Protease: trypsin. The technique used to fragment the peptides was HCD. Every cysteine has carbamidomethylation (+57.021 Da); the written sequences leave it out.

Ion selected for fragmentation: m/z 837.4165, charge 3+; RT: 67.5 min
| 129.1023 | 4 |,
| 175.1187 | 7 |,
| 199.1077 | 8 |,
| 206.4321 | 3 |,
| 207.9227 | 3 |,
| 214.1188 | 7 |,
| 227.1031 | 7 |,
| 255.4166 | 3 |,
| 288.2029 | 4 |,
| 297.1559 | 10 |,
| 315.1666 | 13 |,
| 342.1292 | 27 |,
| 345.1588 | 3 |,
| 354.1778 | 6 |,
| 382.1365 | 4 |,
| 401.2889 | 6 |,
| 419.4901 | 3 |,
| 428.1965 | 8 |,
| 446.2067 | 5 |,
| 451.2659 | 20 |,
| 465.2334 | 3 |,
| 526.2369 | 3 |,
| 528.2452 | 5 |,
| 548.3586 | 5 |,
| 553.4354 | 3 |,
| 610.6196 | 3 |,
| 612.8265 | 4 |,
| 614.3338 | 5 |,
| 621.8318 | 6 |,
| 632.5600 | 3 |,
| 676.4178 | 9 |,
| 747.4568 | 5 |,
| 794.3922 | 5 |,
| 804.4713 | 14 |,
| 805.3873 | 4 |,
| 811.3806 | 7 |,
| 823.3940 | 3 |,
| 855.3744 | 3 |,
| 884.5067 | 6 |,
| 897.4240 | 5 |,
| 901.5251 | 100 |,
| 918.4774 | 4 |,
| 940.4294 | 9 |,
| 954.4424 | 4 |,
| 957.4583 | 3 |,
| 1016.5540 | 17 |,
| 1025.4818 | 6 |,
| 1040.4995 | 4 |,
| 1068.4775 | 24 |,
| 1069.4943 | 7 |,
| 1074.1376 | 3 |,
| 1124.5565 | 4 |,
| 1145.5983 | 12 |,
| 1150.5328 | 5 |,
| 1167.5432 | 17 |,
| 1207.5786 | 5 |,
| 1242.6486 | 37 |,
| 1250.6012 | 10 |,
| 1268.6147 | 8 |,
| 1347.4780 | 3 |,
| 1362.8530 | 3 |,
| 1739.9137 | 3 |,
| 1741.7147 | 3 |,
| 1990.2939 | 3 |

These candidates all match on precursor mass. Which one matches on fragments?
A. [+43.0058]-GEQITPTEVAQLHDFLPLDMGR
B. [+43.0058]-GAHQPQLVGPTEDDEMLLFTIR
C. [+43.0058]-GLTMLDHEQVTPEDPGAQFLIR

C, peptide [+43.0058]-GLTMLDHEQVTPEDPGAQFLIR. b and y ions matched: 1 for A, 2 for B and 20 for C.

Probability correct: 99%
Peak annotations: 175.1187 -> y1, 288.2029 -> y2, 401.2889 -> y3, 548.3586 -> y4, 676.4178 -> y5, 747.4568 -> y6, 804.4713 -> y7, 901.5251 -> y8, 451.2659 -> y8²⁺, 1016.5540 -> y9, 1145.5983 -> y10, 1242.6486 -> y11, 621.8318 -> y11²⁺, 214.1188 -> b2, 315.1666 -> b3, 446.2067 -> b4, 811.3806 -> b7, 940.4294 -> b8, 1068.4775 -> b9, 1167.5432 -> b10, 884.5067 -> y8-NH3, 612.8265 -> y11-H2O²⁺, 297.1559 -> b3-H2O, 428.1965 -> b4-H2O, 526.2369 -> b9-NH3²⁺, 1150.5328 -> b10-NH3, 1250.6012 -> b11-H2O, 199.1077 -> int(TP), 227.1031 -> int(PE), 342.1292 -> int(PED), 354.1778 -> int(PGAQ), 382.1365 -> int(DHE), 614.3338 -> int(PGAQFL)